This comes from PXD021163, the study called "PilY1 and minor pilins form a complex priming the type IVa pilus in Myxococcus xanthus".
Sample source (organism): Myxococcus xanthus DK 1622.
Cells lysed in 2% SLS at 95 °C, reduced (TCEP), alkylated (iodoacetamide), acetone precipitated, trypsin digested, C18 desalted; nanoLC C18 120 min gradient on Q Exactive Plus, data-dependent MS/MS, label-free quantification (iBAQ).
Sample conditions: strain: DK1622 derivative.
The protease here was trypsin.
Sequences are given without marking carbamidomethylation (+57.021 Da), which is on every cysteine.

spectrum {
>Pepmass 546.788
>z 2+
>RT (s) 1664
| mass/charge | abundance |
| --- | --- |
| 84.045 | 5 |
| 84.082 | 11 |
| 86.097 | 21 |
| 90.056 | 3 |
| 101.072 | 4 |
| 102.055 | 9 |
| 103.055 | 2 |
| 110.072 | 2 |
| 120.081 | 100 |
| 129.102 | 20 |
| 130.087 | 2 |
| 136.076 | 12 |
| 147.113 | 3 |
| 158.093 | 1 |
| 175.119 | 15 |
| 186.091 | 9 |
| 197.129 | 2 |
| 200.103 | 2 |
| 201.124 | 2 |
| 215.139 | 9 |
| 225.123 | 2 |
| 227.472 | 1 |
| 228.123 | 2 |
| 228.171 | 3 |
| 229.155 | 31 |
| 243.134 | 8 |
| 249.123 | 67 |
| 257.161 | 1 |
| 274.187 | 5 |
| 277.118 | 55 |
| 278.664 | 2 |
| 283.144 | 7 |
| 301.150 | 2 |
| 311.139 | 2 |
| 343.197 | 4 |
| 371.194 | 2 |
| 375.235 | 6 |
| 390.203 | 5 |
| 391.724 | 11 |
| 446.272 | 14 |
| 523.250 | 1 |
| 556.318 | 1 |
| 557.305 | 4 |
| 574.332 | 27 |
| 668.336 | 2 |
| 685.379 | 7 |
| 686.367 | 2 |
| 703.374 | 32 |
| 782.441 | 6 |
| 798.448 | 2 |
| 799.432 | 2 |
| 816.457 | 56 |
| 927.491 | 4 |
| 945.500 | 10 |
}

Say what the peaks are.
175.12 [y1 +R] | 274.19 [y2 +V] | 375.24 [y3 +T] | 446.27 [y4 +A] | 574.33 [y5 +Q] | 703.37 [y6 +E] | 816.46 [y7 +L] | 945.50 [y8 +E] | 277.12 [b2 +FE] | 390.20 [b3 +L] | 158.09 [y1-NH3] | 257.16 [y2-NH3] | 556.32 [y5-H2O] | 557.31 [y5-NH3] | 278.66 [y5-H2O²⁺] | 798.45 [y7-H2O] | 799.43 [y7-NH3] | 927.49 [y8-H2O] | 249.12 [a2] | 200.10 [internal-QA] | 201.12 [internal-TV] | 215.14 [internal-EL-CO] | 225.12 [internal-EL-H2O] | 243.13 [internal-EL] | 301.15 [internal-QAT] | 371.19 [internal-LEQ] | 84.05 [imm. E-H2O] | 86.10 [imm. L/I] | 101.07 [imm. Q] | 102.06 [imm. E] | 120.08 [imm. F]

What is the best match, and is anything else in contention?
FELEQATVR
Assignment confidence: very strong

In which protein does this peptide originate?
ATP synthase epsilon chain (atpC, Q1CX38), residues 114 to 122.

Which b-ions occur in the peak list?
b2 and b3.

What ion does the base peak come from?
The peak at m/z 120.081 is assigned to imm. F, which represents the immonium ion of phenylalanine.

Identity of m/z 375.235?
m/z: 375.235 | Ion: y3 | Description: the last 3 residues (TVR), charge 1+